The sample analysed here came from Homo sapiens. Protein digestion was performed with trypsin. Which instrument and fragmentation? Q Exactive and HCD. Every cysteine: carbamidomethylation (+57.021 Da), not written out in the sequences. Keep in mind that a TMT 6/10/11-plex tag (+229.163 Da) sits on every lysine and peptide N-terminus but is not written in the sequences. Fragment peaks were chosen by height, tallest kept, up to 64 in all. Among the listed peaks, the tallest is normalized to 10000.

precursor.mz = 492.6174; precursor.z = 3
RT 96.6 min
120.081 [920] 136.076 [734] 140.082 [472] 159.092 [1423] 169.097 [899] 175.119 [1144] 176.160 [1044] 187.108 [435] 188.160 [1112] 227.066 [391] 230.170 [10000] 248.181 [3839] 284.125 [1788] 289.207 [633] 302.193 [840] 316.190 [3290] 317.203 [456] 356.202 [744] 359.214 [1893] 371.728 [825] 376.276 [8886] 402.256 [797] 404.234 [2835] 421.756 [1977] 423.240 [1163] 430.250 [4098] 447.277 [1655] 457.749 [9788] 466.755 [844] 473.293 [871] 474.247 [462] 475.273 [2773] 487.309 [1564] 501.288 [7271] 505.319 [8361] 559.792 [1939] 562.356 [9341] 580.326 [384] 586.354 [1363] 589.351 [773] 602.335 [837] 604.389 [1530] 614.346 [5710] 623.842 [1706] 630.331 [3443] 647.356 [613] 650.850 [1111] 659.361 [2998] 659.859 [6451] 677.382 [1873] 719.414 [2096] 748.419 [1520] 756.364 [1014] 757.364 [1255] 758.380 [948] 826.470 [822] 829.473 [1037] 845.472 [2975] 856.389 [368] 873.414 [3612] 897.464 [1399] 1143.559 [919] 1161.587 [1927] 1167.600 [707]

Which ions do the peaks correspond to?
W immonium	159.092
internal-PA	169.097
cleaved tag	230.170
internal-PAD	284.125
a1	289.207
b4++	316.190
b1	317.203
b5-NH3++	356.202
y1	376.276
b2	404.234
y5++	423.240
a3	447.277
b7++	457.749
b3	475.273
y6++	501.288
y2	562.356
y8++	580.326
b4-NH3	614.346
y3	677.382
y4	748.419
y5	845.472
b7-NH3	897.464

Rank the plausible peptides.
SSARPADWK (prob. 99%)
Likely co-fragmented peptide: EAAEQDVEK, charge 3, m/z 492.94; its peaks: b2 430.250, y2 505.319, y3 604.389, b4 630.331, y4 719.414, b6 873.414